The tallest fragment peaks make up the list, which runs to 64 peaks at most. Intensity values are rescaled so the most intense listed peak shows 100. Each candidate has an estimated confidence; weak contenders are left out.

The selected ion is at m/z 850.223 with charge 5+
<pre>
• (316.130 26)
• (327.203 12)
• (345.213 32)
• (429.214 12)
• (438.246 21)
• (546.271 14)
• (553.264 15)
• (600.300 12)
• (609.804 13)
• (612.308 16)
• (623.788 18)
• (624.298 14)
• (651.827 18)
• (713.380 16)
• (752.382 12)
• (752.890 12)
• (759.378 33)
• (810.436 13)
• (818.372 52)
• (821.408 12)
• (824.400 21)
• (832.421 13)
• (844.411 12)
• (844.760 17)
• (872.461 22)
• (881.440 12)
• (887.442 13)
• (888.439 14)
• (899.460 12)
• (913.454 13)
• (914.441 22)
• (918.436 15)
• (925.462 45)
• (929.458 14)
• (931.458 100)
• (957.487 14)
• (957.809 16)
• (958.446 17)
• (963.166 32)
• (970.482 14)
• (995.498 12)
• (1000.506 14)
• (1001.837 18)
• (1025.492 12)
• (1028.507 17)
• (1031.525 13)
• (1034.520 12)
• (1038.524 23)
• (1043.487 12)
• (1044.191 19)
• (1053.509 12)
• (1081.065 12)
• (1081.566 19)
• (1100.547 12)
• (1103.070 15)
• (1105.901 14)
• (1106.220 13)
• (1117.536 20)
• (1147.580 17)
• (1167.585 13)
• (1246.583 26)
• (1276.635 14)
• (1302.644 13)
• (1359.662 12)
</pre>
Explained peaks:
438.246  y4
612.308  y6
759.378  y7
872.461  y8
1147.580  y10
1276.635  y11
810.436  y14^2
844.760  y22^3
887.442  y23^3
1044.191  y27^3
1106.220  y28^3
818.372  b8
931.458  b9
1117.536  b10
1246.583  b11
623.788  b11^2
1359.662  b12
913.454  b9-18
914.441  b9-17
316.130  WE internal
429.214  IWE internal
Candidate peptides:
1. SMGGKEDLIWELLN(deam)QAQEHFGKDKSKEFQLFSSPHGK (confidence 35%)
2. SMGGKEDLIWELLNQAQ(deam)EHFGKDKSKEFQLFSSPHGK (confidence 25%)
3. SMGGKEDLIWELLNQ(deam)AQEHFGKDKSKEFQLFSSPHGK (confidence 25%)
4. something unlisted (confidence 15%)
Too few site-determining ions to place the modification firmly.

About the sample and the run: The sample originates from Homo sapiens. Sample conditions: strain: primary adipose-derived stem cells; medium: StemPro E8 serum- and albumin-free medium; time: 24 h preconditioning; method: nanoUPLC C18 reversed phase, Q Exactive Plus, positive mode, label-free. The protease used was trypsin. How were the ions fragmented? By HCD.